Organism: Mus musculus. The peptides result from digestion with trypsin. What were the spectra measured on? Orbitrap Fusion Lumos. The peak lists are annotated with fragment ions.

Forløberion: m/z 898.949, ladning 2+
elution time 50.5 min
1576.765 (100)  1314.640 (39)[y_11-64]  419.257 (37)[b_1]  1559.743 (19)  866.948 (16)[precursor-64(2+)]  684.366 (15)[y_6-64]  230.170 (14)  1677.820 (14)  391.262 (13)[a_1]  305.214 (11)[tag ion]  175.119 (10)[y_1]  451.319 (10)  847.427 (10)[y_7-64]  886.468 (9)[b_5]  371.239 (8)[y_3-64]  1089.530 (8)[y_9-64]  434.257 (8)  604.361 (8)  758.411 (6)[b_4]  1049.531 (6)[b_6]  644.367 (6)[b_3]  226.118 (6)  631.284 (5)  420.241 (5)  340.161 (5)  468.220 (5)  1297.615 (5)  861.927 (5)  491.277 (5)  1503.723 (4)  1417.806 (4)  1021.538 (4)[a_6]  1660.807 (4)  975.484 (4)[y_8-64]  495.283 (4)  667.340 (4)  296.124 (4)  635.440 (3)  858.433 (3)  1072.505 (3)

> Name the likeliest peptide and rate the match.
  [TMTpro]-NPQNQYPSELM[Oxidation]R, confident, 99%

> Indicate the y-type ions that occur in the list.
y1.